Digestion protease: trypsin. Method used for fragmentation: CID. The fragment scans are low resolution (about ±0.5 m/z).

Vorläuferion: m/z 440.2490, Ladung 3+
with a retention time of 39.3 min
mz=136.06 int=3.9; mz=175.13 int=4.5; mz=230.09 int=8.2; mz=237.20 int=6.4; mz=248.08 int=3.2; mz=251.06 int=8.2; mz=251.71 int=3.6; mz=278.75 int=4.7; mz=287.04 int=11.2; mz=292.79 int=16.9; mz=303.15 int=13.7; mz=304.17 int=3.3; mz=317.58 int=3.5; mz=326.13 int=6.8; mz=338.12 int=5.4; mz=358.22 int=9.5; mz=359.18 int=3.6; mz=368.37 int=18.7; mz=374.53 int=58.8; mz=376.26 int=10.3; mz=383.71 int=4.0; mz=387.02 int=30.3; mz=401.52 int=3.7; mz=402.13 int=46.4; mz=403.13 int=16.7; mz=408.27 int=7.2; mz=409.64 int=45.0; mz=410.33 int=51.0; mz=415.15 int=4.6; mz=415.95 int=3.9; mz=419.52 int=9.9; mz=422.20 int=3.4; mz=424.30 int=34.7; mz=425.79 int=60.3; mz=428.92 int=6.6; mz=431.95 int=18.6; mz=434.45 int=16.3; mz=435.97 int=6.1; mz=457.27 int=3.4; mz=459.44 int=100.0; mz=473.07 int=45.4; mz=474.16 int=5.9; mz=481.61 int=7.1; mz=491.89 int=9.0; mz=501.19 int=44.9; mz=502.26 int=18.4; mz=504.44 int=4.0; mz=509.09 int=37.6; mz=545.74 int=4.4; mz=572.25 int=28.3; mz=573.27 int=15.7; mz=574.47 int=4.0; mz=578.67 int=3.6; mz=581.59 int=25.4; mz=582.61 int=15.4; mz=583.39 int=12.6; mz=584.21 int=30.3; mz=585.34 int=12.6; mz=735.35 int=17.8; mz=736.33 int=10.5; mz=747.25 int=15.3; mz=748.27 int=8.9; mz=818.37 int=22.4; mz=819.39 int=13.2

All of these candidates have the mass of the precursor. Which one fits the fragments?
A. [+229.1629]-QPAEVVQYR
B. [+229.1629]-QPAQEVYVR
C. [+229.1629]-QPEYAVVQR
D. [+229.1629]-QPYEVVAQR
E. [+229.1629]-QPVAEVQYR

Candidate C, [+229.1629]-QPEYAVVQR. Ion types: b and y; matched: 4 for A, 3 for B, 14 for C, 10 for D and 4 for E.

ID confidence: confident
Peak labels: 136.06 (Y immonium), 175.13 (y(1)+), 251.06 (y(4)++), 287.04 (y(5)++), 303.15 (y(2)+), 358.22 (b(1)+), 368.37 (y(6)++), 374.53 (b(4)++), 402.13 (y(3)+), 403.13 (y(3)+ 13C), 409.64 (b(5)++), 434.45 (parent-H2O+++), 459.44 (b(6)++), 501.19 (y(4)+), 502.26 (y(4)+ 13C), 509.09 (b(7)++), 572.25 (y(5)+), 584.21 (b(3)+), 585.34 (b(3)+ 13C), 735.35 (y(6)+), 736.33 (y(6)+ 13C), 747.25 (b(4)+), 748.27 (b(4)+ 13C), 818.37 (b(5)+), 819.39 (b(5)+ 13C)